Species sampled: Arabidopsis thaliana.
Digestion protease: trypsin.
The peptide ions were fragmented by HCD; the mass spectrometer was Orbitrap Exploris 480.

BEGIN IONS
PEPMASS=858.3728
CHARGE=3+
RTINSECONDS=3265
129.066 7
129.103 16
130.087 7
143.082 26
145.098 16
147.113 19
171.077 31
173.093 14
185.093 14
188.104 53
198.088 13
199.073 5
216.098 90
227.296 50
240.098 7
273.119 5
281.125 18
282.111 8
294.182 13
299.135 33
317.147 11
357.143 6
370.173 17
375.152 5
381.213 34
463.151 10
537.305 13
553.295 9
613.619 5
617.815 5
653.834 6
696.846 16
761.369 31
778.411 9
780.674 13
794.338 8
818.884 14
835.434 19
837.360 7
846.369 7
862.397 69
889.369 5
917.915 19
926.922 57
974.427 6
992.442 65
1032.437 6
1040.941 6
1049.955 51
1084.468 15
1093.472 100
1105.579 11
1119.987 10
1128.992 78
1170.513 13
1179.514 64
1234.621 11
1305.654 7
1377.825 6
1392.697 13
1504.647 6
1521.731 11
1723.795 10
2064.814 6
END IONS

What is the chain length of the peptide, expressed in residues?
It contains 25 residues.

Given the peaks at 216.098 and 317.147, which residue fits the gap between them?
A difference of 101.049 is observed; it matches threonine (T), residue mass 101.048.

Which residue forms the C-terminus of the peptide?
Lysine (K).

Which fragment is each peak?
147.113 (y1 +K) | 294.182 (y2 +F) | 381.213 (y3 +S) | 537.305 (y5 +GV) | 778.411 (y8 +PGS) | 835.434 (y9 +G) | 1105.579 (y11 +NR) | 553.295 (y11++) | 1234.621 (y12 +E) | 617.815 (y12++) | 1305.654 (y13 +A) | 1392.697 (y14 +S) | 696.846 (y14++) | 1521.731 (y15 +E) | 761.369 (y15++) | 818.884 (y16++ +D) | 1723.795 (y17 +S) | 862.397 (y17++) | 926.922 (y18++ +E) | 992.442 (y19++ +M) | 1049.955 (y20++ +D) | 1093.472 (y21++ +S) | 1128.992 (y22++ +A) | 1179.514 (y23++ +T) | 216.098 (b2 +NT) | 317.147 (b3 +T) | 129.103 (y1-H2O) | 130.087 (y1-NH3) | 917.915 (y18-H2O++) | 1040.941 (y20-H2O++) | 1084.468 (y21-H2O++) | 1119.987 (y22-H2O++) | 1170.513 (y23-H2O++) | 198.088 (b2-H2O) | 199.073 (b2-NH3) | 299.135 (b3-H2O) | 370.173 (b4-H2O) | 188.104 (a2) | 145.098 (int(TA-CO)) | 173.093 (int(TA)) | 375.152 (int(TASD)) | 463.151 (int(SDME))

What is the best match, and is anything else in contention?
NTTASDMESDESAENRGPGSGVSFK
Posterior probability: 0.99

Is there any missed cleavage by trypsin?
The count is 1, after R16.

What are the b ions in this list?
b2 and b3.

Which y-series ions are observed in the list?
y1, y2, y3, y5, y8, y9, y11, y12, y13, y14, y15, y16, y17, y18, y19, y20, y21, y22 and y23.

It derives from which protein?
Protein SWOLLEN 1 (SWO1, F4JP43), residues 1914 to 1938 (shared; other genes: 4).